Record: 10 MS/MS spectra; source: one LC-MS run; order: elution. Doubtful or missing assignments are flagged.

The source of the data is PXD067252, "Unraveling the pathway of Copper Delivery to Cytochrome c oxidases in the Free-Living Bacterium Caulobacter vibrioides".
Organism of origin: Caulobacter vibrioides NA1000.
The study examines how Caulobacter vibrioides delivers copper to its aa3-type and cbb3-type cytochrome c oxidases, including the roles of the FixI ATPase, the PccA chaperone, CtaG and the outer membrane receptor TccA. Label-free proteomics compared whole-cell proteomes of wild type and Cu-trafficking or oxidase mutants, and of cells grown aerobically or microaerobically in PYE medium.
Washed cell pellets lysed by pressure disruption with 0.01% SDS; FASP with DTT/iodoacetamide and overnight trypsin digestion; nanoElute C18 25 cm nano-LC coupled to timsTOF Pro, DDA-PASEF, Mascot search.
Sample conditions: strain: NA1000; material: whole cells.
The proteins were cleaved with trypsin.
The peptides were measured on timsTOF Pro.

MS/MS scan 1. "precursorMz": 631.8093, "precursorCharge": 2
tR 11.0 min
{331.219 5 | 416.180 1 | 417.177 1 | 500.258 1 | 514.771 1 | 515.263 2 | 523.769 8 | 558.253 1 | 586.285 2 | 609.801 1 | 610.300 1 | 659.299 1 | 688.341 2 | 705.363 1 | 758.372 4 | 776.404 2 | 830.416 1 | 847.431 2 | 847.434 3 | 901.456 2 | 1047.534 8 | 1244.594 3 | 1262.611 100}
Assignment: TDQAAATSADRR
Est. probability: 99%
Backbone bonds with an ion: 6 of 11; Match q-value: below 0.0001; Protein match: Chemotaxis protein CheW (cheW, O87715); Position in protein: 2-13; Observed mass: 1261.604 Da
Assignments: 331.219 [y2 +RR], 705.363 [y6], 776.404 [y7 +A], 847.434 [y8 +A], 523.769 [y10++ +QA], 416.180 [b4], 558.253 [b6 +AA], 659.299 [b7 +T], 500.258 [y4-NH3], 688.341 [y6-NH3], 830.416 [y8-NH3], 901.456 [y9-NH3], 514.771 [y10-H2O++], 515.263 [y10-NH3++], 1262.611 [parent]

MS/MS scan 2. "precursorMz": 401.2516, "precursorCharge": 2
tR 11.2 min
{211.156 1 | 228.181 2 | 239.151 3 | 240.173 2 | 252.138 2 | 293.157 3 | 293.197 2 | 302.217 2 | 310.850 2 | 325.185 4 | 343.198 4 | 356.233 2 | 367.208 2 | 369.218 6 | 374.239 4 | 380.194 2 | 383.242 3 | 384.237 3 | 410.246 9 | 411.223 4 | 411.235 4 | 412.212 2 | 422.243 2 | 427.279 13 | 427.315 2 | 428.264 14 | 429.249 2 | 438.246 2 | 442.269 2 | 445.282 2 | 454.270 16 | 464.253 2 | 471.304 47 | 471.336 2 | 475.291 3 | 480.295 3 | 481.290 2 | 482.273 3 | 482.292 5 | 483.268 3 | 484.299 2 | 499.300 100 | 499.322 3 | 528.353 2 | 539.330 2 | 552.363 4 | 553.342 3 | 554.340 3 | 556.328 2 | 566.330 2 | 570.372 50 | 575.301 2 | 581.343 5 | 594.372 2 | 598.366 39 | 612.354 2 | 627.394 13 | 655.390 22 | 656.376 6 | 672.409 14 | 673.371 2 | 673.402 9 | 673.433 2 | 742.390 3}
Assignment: RVATAVGK
Est. probability: 99%
Backbone bonds with an ion: 5 of 7; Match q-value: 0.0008; Protein match: Arginine biosynthesis bifunctional protein ArgJ (argJ, Q9A3Y4); Position in protein: 93-100; Observed mass: 800.489 Da
Assignments: 374.239 [y4], 475.291 [y5 +T], 428.264 [b4], 499.300 [b5 +A], 598.366 [b6 +V], 655.390 [b7 +G], 627.394 [y7-H2O], 239.151 [b2-NH3], 410.246 [b4-H2O], 411.235 [b4-NH3], 481.290 [b5-H2O], 482.273 [b5-NH3], 581.343 [b6-NH3], 228.181 [a2], 471.304 [a5], 570.372 [a6], 343.198 [int(VATA)]

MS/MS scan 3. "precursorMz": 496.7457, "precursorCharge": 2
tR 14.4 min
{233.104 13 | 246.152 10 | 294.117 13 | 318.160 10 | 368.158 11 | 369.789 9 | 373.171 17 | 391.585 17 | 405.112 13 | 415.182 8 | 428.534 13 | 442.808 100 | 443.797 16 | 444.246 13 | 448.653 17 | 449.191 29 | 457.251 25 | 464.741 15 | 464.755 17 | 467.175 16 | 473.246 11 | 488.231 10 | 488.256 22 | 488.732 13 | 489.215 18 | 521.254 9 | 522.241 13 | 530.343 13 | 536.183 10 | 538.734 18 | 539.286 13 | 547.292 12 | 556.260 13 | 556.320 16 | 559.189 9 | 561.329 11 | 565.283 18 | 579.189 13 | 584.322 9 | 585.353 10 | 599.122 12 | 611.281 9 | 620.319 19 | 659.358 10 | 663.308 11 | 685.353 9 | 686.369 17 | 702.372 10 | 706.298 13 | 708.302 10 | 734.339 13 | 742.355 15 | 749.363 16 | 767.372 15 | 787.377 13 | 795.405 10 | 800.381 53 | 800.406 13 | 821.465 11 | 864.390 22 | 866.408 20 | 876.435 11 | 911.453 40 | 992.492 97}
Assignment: KDEVGAM[Oxidation]AR
Est. probability: 90%
Backbone bonds with an ion: 5 of 8; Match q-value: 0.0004; Protein match: Methyl-accepting chemotaxis protein (CCNA_00348, A0A0H3C535); Position in protein: 242-250; Observed mass: 991.477 Da
Assignments: 246.152 [y2 +AR], 521.254 [y5 +GAM[Oxidation]], 620.319 [y6 +V], 749.363 [y7 +E], 864.390 [y8 +D], 373.171 [b3 +KDE], 457.251 [y5-CH4SO], 556.320 [y6-CH4SO], 488.231 [parent-NH3++]

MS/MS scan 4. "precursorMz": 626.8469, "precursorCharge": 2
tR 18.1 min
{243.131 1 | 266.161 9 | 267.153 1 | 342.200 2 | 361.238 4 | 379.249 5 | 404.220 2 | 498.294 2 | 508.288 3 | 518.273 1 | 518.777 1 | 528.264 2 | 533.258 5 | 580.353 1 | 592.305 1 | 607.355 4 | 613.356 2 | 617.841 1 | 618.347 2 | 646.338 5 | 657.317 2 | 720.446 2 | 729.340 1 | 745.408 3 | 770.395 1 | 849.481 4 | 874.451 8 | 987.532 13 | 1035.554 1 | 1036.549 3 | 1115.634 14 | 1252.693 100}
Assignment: HKIEVIEGEAK
Est. probability: 99%
Backbone bonds with an ion: 8 of 10; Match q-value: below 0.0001; Protein match: Dihydrolipoyl dehydrogenase (CCNA_01805, A0A0H3C955); Position in protein: 105-115; Observed mass: 1251.679 Da
Assignments: 404.220 [y4], 533.258 [y5 +E], 646.338 [y6 +I], 745.408 [y7 +V], 874.451 [y8 +E], 987.532 [y9 +I], 1115.634 [y10 +K], 266.161 [b2 +HK], 379.249 [b3 +I], 508.288 [b4 +E], 607.355 [b5 +V], 720.446 [b6 +I], 849.481 [b7 +E], 1035.554 [b9 +GE], 518.273 [b9++], 361.238 [b3-H2O], 617.841 [parent-H2O++], 618.347 [parent-NH3++], 1252.693 [parent], 243.131 [int(IE)], 342.200 [int(IEV)], 518.777 [b9++ iso1]

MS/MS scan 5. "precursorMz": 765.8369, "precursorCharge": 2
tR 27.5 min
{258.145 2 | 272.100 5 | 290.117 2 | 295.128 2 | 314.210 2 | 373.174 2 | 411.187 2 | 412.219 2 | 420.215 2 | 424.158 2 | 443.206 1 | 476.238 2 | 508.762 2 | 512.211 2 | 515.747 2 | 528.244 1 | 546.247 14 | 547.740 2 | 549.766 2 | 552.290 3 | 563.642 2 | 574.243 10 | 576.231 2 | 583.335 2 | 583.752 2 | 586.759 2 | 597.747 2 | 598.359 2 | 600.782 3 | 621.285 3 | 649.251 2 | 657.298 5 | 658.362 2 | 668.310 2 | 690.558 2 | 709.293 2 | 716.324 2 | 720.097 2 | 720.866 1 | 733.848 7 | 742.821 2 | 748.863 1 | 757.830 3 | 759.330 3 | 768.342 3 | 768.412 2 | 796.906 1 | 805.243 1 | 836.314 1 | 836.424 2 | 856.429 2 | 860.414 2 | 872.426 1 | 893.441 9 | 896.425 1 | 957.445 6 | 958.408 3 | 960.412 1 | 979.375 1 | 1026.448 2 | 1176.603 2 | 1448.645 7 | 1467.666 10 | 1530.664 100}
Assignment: MSAFHGQM[Oxidation]GMYVR
Est. probability: 55%
Could also be: MSAFHGQMGM[Oxidation]YVR [35%]
Protein match: Probable glycine dehydrogenase (decarboxylating) subunit 2 (gcvPB, Q9A354); Position in protein: 352-364; Observed mass: 1529.659 Da
Assignments (first sequence): 957.445 [y8], 547.740 [y9++ +H], 621.285 [y10++ +F], 290.117 [b3 +MSA], 574.243 [b5 +FH], 759.330 [b7 +GQ], 515.747 [y9-CH4SO++], 546.247 [a5], 1530.664 [parent]

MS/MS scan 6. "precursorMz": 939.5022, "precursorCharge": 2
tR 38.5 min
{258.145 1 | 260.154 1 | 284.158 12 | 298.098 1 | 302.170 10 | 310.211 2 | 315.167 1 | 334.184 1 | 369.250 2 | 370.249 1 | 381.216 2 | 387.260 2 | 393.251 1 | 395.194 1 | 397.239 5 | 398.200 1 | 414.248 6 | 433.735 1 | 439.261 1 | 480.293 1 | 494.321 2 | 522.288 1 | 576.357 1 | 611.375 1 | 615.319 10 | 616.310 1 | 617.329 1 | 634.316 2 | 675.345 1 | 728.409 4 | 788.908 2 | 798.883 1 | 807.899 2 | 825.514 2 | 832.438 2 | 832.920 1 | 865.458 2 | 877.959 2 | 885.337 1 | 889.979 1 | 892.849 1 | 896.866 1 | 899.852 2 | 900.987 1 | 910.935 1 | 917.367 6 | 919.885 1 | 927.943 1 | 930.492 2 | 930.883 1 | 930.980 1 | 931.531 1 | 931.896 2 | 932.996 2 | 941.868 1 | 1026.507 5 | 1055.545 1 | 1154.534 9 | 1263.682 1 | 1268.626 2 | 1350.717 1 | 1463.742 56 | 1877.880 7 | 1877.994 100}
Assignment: TLSIPVIEC[Carbamidomethyl]HLSNPAAR
Est. probability: 65%
Could also be: TLSLPVIEC[Carbamidomethyl]HLSNPAAR [30%]
Observed mass: 1876.990 Da
Assignments (first sequence): 414.248 [y4], 615.319 [y6 +SN], 728.409 [y7 +L], 865.458 [y8 +H], 1154.534 [y10 +EC[Carbamidomethyl]], 634.316 [y11++ +I], 1463.742 [y13 +PV], 788.908 [y14++ +I], 832.438 [y15++ +S], 302.170 [b3 +TLS], 611.375 [b6 +IPV], 1263.682 [b11], 1350.717 [b12 +S], 675.345 [y12-NH3++], 284.158 [b3-H2O], 397.239 [b4-H2O], 930.492 [parent-H2O++], 930.980 [parent-NH3++], 1877.994 [parent], 298.098 [int(C[Carbamidomethyl]H)], 310.211 [int(IPV)], 315.167 [int(LSN)]

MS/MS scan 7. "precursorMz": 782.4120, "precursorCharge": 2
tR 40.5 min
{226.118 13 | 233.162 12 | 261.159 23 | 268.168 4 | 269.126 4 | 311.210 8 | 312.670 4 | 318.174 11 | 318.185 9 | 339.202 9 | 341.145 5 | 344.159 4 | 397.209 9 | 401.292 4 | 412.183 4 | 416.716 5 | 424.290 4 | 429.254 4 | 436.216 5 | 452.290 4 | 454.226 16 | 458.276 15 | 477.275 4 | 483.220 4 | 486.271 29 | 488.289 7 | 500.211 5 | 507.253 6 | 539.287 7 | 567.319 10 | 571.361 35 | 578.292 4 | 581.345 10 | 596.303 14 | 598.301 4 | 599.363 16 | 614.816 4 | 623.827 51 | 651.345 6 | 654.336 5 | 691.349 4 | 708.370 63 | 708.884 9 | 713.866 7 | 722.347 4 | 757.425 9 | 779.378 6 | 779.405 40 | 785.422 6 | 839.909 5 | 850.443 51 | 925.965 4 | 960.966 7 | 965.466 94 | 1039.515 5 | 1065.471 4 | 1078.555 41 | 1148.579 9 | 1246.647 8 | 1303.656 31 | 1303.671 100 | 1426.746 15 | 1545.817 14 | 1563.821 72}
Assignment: FLGPALDAAGYEALR
Est. probability: 99%
Backbone bonds with an ion: 10 of 14; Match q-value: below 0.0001; Protein match: Two-component response regulator kdpE (kdpE, A0A0H3C8M3); Position in protein: 20-34; Observed mass: 1562.809 Da
Assignments: 488.289 [y4], 651.345 [y5 +Y], 708.370 [y6 +G], 779.405 [y7 +A], 850.443 [y8 +A], 965.466 [y9 +D], 1078.555 [y10 +L], 1246.647 [y12 +PA], 623.827 [y12++], 1303.671 [y13 +G], 708.884 [y14++ +L], 261.159 [b2 +FL], 318.185 [b3 +G], 486.271 [b5 +PA], 599.363 [b6 +L], 785.422 [b8 +DA], 691.349 [y6-NH3], 416.716 [y8-H2O++], 614.816 [y12-H2O++], 581.345 [b6-H2O], 233.162 [a2], 458.276 [a5], 571.361 [a6], 757.425 [a8], 1563.821 [parent], 226.118 [int(GPA)], 268.168 [int(LGP)], 339.202 [int(LGPA)], 397.209 [int(PALD)], 539.287 [int(PALDAA)]

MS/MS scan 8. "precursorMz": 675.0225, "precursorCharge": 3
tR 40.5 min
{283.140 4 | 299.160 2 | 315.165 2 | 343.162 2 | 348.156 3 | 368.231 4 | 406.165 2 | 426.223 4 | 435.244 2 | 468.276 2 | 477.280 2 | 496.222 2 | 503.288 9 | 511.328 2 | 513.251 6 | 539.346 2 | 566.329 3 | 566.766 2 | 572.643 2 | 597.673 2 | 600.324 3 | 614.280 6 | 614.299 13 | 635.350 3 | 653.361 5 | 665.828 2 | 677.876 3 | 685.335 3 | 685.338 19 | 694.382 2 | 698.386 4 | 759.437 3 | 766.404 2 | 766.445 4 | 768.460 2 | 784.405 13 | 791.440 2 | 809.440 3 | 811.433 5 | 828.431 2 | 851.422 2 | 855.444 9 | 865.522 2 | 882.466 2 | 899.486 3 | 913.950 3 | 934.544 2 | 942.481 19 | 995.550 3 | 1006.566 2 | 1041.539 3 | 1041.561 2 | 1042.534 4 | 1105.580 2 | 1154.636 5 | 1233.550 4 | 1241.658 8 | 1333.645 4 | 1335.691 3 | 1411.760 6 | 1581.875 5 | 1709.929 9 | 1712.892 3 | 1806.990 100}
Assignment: SEPGAGLGLSLVSAVATSHGGR
Est. probability: 99%
Backbone bonds with an ion: 15 of 21; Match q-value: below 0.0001; Protein match: histidine kinase (CCNA_02842, A0A0H3CAU7); Position in protein: 420-441; Observed mass: 2022.046 Da
Assignments: 426.223 [y4], 513.251 [y5 +S], 614.299 [y6 +T], 685.338 [y7 +A], 784.405 [y8 +V], 855.444 [y9 +A], 942.481 [y10 +S], 1041.539 [y11 +V], 1154.636 [y12 +L], 1241.658 [y13 +S], 677.876 [y14++ +L], 1411.760 [y15 +G], 1581.875 [y17 +GL], 791.440 [y17++], 1709.929 [y19 +GA], 1806.990 [y20 +P], 496.222 [y5-NH3], 766.404 [y8-H2O], 851.422 [b10-H2O], 283.140 [int(PGAG)]

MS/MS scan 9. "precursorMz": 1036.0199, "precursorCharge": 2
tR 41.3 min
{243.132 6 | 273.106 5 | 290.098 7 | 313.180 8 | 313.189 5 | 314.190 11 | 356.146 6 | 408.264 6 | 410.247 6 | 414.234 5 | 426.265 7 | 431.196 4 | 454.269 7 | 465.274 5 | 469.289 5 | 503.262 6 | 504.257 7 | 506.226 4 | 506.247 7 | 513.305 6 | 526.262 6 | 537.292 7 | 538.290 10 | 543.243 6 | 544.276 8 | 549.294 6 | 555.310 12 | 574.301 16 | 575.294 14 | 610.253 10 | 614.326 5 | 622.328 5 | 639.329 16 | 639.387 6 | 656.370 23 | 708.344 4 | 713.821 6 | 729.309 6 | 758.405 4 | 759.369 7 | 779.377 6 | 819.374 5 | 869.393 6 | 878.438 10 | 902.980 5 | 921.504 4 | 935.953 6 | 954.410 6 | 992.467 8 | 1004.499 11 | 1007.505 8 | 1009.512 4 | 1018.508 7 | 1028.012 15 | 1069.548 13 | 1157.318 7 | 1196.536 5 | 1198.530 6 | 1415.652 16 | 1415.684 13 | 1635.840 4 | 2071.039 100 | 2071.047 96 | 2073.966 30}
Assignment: QLAIETPQADWMIAEQAR
Est. probability: 90%
Backbone bonds with an ion: 7 of 17; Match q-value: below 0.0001; Protein match: 5-formyltetrahydrofolate cyclo-ligase (CCNA_03354, A0A0H3CBD3); Position in protein: 35-52; Observed mass: 2070.025 Da
Assignments: 503.262 [y4], 574.301 [y5 +A], 1004.499 [y8 +WMI], 1415.684 [y12], 708.344 [y12++], 313.189 [b3 +QLA], 426.265 [b4 +I], 555.310 [b5 +E], 656.370 [b6 +T], 408.264 [b4-H2O], 538.290 [b5-NH3], 639.329 [b6-NH3], 2071.039 [parent]

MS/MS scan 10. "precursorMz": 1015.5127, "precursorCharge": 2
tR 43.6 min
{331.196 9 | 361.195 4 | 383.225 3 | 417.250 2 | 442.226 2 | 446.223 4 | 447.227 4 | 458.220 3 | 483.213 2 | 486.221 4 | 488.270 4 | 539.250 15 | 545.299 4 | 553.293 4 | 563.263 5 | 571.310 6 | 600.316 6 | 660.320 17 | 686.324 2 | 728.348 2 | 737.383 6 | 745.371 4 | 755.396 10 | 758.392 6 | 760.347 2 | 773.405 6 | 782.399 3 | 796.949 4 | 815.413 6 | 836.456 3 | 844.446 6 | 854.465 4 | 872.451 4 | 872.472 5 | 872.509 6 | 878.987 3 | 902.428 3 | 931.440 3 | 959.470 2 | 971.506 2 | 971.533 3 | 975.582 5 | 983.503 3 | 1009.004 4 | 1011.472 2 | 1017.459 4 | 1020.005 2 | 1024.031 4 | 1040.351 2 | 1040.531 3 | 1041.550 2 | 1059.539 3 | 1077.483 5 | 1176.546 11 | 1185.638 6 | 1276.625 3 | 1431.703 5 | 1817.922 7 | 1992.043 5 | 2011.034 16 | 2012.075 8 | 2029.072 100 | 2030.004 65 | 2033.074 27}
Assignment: GELDALGVVVM[Oxidation]DGPAGATWR
Est. probability: 90%
Backbone bonds with an ion: 8 of 19; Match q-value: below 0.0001; Protein match: Cysteine--tRNA ligase (cysS, B8GZS3); Position in protein: 441-460; Observed mass: 2029.011 Da
Assignments: 361.195 [y2 +WR], 758.392 [y7], 815.413 [y8 +G], 1077.483 [y10 +M[Oxidation]D], 539.250 [y10++], 1176.546 [y11 +V], 1431.703 [y14 +GVV], 486.221 [b5], 755.396 [b8 +LGV], 854.465 [b9 +V], 737.383 [b8-H2O], 836.456 [b9-H2O], 983.503 [parent-CH4SO++], 2030.004 [parent]
Another precursor seems to contribute: IVSTSQEVDVVVLDVDPSK, 2+, precursor 1015.04. Ions: 331.196 [y3], 446.223 [y4], 488.270 [b5], 660.320 [y6], 745.371 [b7], 773.405 [y7], 844.446 [b8], 872.472 [y8], 959.470 [b9], 1185.638 [y11]